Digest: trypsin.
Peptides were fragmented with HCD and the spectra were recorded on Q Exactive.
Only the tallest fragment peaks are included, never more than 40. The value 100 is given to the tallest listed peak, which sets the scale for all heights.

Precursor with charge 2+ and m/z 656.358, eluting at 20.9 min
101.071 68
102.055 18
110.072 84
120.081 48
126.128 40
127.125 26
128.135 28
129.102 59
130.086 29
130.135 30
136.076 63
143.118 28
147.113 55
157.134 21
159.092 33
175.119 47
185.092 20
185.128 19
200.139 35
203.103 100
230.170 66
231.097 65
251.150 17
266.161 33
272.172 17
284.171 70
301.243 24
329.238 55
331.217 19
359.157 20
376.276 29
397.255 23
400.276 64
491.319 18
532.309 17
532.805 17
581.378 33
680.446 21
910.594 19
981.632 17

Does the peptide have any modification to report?
Yes, the peptide is modified: carbamidomethylation on C4.

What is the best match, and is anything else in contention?
TEQC[Carbamidomethyl]LVALLHK
Match confidence: confident, 99%

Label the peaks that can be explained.
101.07: Q immonium
102.06: E immonium
110.07: H immonium
129.10: y1-H2O
130.09: y1-NH3
147.11: y1
203.10: a2
231.10: b2
266.16: y2-H2O
284.17: y2
359.16: b3
397.26: y3
532.81: y9-NH3++
581.38: y5
680.45: y6

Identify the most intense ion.
Peak m/z 203.103 -> a2: the first 2 residues (TE), charge 1+, minus CO.

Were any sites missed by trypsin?
Zero.

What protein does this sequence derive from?
Tyrosine-protein kinase BAZ1B (BAZ1B, Q9UIG0), residues 1432 to 1442.